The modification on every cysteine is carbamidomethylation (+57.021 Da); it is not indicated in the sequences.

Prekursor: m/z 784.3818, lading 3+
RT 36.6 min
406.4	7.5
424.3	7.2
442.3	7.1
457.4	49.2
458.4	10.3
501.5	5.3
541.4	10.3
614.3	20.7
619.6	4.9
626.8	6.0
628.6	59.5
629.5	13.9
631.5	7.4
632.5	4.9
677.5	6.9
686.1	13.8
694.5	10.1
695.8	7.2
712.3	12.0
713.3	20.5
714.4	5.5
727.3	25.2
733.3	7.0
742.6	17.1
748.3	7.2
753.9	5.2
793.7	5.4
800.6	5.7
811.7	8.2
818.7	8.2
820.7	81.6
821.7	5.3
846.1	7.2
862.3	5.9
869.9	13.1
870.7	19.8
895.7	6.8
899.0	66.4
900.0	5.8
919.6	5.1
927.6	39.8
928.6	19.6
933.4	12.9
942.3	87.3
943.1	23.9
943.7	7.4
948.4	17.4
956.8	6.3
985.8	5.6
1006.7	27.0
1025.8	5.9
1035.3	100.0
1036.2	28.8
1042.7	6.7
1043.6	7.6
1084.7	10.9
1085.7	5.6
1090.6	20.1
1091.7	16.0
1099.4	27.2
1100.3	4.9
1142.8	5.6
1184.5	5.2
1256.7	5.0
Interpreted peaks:
457.4,y4
870.7,y8
927.6,y9
1042.7,y10
628.6,y12^2
686.1,y13^2
820.7,y16^2
942.3,y19^2
1006.7,y20^2
1035.3,y21^2
1099.4,y22^2
712.3,b8
713.3,b15^2
862.3,b18^2
948.4,b20^2
694.5,b8-H2O
742.6,y7 or y14^2
811.7,b9 or y16-H2O^2
458.4,y4 isotope
928.6,y9 isotope
Candidate: GPQGESGVVGLDGRN(+0.98)GQIGDQGPR (prob. 95%)
Mods: deamidation on N15
Calculated monoisotopic mass: 2350.1262 Da
Mass error: -1.1 ppm
Intensity explained: 58%
Bonds covered: 12 of 23
Measured neutral mass: 2350.124 Da
Order not fixed by the main ion series: G1-P2, S6-V8, V9-L11, G13-R14, Q17-I18, G19-D20, Q21-R24

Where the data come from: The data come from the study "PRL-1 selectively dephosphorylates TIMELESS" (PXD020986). The sample derives from Drosophila melanogaster. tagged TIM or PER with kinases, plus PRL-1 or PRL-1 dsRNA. Experimental condition: strain: S2; material: cells, immunoprecipitated gel band. enzyme=trypsin. Recorded with CID fragmentation (instrument: LTQ Orbitrap Elite). Fragments were measured at unit resolution, so match them within 0.5 m/z.